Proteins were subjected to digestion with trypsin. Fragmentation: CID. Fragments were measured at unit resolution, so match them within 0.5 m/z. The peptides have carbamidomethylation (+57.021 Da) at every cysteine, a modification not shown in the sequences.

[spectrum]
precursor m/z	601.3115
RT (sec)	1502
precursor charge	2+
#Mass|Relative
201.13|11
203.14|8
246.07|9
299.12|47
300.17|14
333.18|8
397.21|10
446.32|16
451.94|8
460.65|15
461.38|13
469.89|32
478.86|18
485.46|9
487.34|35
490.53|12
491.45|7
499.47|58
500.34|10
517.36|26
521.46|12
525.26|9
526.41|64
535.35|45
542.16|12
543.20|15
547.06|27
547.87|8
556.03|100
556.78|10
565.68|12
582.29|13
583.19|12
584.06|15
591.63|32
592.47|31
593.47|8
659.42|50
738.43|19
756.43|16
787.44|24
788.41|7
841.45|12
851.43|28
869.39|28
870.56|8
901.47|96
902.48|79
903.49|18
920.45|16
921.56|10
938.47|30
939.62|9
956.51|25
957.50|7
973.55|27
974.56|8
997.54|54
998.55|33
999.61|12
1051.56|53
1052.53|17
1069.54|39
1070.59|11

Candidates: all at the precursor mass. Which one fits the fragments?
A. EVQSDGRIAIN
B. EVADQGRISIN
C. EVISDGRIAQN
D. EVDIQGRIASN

B
Matched b and y ions: 7 for A, 17 for B, 5 for C and 5 for D.

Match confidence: almost certain
Peaks accounted for: 201.13 -> a2, 246.07 -> y2, 300.17 -> b3, 333.18 -> y3, 397.21 -> b4-H2O, 446.32 -> y4, 451.94 -> y8²⁺, 487.34 -> y9²⁺, 525.26 -> b5-H2O, 535.35 -> b10²⁺, 543.20 -> b5, 582.29 -> b6-H2O, 659.42 -> y6, 738.43 -> b7-H2O, 756.43 -> b7, 787.44 -> y7, 788.41 -> y7 isotope, 841.45 -> a8, 851.43 -> b8-H2O, 869.39 -> b8, 870.56 -> b8 isotope, 902.48 -> y8, 903.49 -> y8 isotope, 938.47 -> b9-H2O, 939.62 -> b9-H2O isotope, 956.51 -> b9, 957.50 -> b9 isotope, 973.55 -> y9, 974.56 -> y9 isotope, 1051.56 -> b10-H2O, 1069.54 -> b10, 1070.59 -> b10 isotope